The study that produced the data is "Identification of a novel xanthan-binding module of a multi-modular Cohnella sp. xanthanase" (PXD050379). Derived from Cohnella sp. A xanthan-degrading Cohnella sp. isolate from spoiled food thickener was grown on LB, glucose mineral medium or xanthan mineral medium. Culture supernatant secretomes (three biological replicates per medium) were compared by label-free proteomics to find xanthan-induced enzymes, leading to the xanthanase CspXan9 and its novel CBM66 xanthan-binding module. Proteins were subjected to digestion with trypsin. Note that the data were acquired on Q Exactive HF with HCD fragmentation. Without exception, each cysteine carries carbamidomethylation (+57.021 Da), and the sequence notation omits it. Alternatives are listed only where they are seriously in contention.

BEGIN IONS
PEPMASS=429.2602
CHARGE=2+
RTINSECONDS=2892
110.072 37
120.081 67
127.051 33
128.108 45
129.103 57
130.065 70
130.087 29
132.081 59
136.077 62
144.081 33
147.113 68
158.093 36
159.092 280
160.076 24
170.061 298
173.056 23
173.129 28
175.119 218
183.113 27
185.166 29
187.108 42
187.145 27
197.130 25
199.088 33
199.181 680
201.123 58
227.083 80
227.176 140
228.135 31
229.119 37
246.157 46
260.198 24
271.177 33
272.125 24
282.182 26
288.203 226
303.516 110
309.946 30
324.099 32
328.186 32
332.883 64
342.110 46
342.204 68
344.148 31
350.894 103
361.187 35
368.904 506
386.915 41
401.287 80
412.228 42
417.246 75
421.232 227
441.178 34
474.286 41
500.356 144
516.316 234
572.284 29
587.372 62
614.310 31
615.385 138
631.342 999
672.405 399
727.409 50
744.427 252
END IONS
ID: LIDDLLR
Chance of being right: 0.50
Other contenders: LLDDLLR, probability 0.50
Peak labels (top candidate):
631.342,y5
199.181,a2
744.427,y6
516.316,y4
288.203,y2
175.119,y1
227.176,b2
401.287,y3
342.204,b3
201.123,int. ID-CO
229.119,int. ID
158.093,y1-NH3
271.177,y2-NH3
344.148,int. IDD
614.310,y5-NH3